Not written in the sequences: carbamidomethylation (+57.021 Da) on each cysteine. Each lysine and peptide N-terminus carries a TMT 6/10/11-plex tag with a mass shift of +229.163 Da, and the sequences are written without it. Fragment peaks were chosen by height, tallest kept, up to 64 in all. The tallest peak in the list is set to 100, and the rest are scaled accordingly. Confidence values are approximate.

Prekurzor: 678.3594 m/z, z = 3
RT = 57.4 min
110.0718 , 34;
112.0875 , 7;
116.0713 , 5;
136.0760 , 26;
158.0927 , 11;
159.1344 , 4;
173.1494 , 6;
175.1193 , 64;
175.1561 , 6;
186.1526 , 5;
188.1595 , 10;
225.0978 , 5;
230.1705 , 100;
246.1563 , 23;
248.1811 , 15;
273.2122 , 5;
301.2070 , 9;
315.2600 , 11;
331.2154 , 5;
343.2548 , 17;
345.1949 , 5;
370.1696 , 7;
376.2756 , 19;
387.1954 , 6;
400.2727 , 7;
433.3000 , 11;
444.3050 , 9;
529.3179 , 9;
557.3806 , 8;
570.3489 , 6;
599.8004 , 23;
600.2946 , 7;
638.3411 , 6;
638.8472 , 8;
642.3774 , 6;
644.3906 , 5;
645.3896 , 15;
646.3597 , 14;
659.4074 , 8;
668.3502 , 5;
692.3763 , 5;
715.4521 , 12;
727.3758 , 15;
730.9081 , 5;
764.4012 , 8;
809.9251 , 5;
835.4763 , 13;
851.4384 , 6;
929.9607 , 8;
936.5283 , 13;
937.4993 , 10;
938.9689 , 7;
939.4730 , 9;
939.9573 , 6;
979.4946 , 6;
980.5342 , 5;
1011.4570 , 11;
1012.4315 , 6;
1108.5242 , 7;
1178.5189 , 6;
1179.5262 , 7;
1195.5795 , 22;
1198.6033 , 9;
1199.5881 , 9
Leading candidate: TIIYDNSNRPSGVPDR (0.90)
Modified residues: only the fixed ones | Chemical formula: C84[13C]4H142N25[15N]O29 | Precursor error: +1.1 ppm | Share of listed intensity explained: 42% | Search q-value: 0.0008 | Organism: Felis catus | Observed mass: 2032.056 Da | Residues the ladder does not order: Y4-D5, N6-R9, P10-V13, P14-D15
Fragment matches:
110.0718 , 34 "?";
112.0875 , 7 "imm(R-NH3)";
116.0713 , 5 "?";
136.0760 , 26 "imm(Y)";
158.0927 , 11 "y1-NH3";
159.1344 , 4 "?";
173.1494 , 6 "?";
175.1193 , 64 "y1";
175.1561 , 6 "?";
186.1526 , 5 "?";
188.1595 , 10 "?";
225.0978 , 5 "?";
230.1705 , 100 "intact tag";
246.1563 , 23 "?";
248.1811 , 15 "?";
273.2122 , 5 "?";
301.2070 , 9 "?";
315.2600 , 11 "?";
331.2154 , 5 "b1";
343.2548 , 17 "?";
345.1949 , 5 "?";
370.1696 , 7 "y3-NH3";
376.2756 , 19 "?";
387.1954 , 6 "y3";
400.2727 , 7 "?";
433.3000 , 11 "?";
444.3050 , 9 "b2";
529.3179 , 9 "?";
557.3806 , 8 "b3";
570.3489 , 6 "?";
599.8004 , 23 "y11++";
600.2946 , 7 "?";
638.3411 , 6 "?";
638.8472 , 8 "?";
642.3774 , 6 "?";
644.3906 , 5 "?";
645.3896 , 15 "?";
646.3597 , 14 "?";
659.4074 , 8 "?";
668.3502 , 5 "?";
692.3763 , 5 "?";
715.4521 , 12 "?";
727.3758 , 15 "y7";
730.9081 , 5 "?";
764.4012 , 8 "?";
809.9251 , 5 "?";
835.4763 , 13 "b5";
851.4384 , 6 "?";
929.9607 , 8 "b15++";
936.5283 , 13 "?";
937.4993 , 10 "?";
938.9689 , 7 "?";
939.4730 , 9 "?";
939.9573 , 6 "?";
979.4946 , 6 "y9-H2O";
980.5342 , 5 "?";
1011.4570 , 11 "?";
1012.4315 , 6 "?";
1108.5242 , 7 "?";
1178.5189 , 6 "?";
1179.5262 , 7 "?";
1195.5795 , 22 "?";
1198.6033 , 9 "y11";
1199.5881 , 9 "?"

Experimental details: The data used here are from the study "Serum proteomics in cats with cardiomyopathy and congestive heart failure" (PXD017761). Source species: Felis catus. Sample conditions: material: serum. Cleavage enzyme: trypsin. Spectrometer: Q Exactive.